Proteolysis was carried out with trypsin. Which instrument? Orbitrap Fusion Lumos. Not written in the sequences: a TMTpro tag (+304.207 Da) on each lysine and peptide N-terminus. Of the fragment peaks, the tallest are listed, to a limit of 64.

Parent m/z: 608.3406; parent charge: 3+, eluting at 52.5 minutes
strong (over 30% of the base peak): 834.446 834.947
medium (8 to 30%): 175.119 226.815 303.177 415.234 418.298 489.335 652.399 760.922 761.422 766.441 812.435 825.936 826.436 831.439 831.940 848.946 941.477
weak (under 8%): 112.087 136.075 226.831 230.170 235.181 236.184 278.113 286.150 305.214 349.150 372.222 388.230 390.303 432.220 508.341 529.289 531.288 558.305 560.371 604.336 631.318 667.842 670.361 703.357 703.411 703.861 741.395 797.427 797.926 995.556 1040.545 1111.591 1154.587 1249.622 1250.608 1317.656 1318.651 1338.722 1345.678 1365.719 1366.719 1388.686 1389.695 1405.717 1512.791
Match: IAYNVEAARVEQR - 99%
Mods: only the fixed ones | Monoisotopic mass: 1822.0022 Da | Error: -1.2 ppm | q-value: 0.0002 | Order not fixed by the main ion series: V5-E6, A7-R9
Explained peaks: 112.087 (imm(R-NH3)); 136.075 (imm(Y)); 175.119 (y1); 286.150 (y2-NH3); 303.177 (y2); 305.214 (cleaved tag); 349.150 (internal AYN); 390.303 (a1); 415.234 (y7++); 418.298 (b1); 432.220 (y3); 489.335 (b2); 529.289 (y9++); 531.288 (y4); 652.399 (b3); 667.842 (y11++); 670.361 (y5-NH3); 703.357 (y12++); 703.861 (y12++ isotope); 741.395 (y6-NH3); 760.922 (b11++); 761.422 (b11++ isotope); 766.441 (b4); 812.435 (y7-NH3); 941.477 (y8-NH3); 1040.545 (y9-NH3); 1154.587 (y10-NH3); 1317.656 (y11-NH3); 1318.651 (y11-NH3 isotope); 1388.686 (y12-NH3); 1389.695 (y12-NH3 isotope); 1405.717 (y12)